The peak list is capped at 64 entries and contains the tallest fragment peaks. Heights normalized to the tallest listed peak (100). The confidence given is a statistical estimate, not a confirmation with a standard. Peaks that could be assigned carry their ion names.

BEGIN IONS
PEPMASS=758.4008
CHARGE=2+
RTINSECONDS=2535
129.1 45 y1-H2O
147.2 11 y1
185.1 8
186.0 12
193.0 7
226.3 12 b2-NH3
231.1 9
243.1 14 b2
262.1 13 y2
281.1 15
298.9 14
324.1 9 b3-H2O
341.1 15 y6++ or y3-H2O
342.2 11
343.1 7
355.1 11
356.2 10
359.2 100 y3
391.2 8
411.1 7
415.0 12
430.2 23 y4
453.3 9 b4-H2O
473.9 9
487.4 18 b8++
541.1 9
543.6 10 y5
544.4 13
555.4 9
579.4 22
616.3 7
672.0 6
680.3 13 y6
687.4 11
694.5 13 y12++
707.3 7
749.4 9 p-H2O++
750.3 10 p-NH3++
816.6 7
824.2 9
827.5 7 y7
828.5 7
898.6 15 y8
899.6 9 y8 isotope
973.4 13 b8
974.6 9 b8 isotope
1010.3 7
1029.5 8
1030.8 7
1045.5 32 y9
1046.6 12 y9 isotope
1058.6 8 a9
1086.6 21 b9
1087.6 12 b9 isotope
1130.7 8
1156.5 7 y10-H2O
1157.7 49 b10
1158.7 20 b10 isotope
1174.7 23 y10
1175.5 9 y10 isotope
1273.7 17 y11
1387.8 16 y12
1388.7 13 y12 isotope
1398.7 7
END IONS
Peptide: KNVEFAFHLAPDK
Chance of being right: 99%
Could also be: -
Mods: none
Molecular formula: C71H106N18O19
Matched intensity: 69%
From protein: Glucanase (Ccel_0732, B8I7V4)
Position in protein: 162-174
Neutral mass: 1514.787 Da
Order taken from the database: none

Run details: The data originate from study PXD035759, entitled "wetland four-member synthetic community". Enzymatic digestion was performed using trypsin. Fragmentation was carried out by HCD, with LTQ Orbitrap Elite as the instrument. Expect fragment mass errors of up to 0.5 m/z.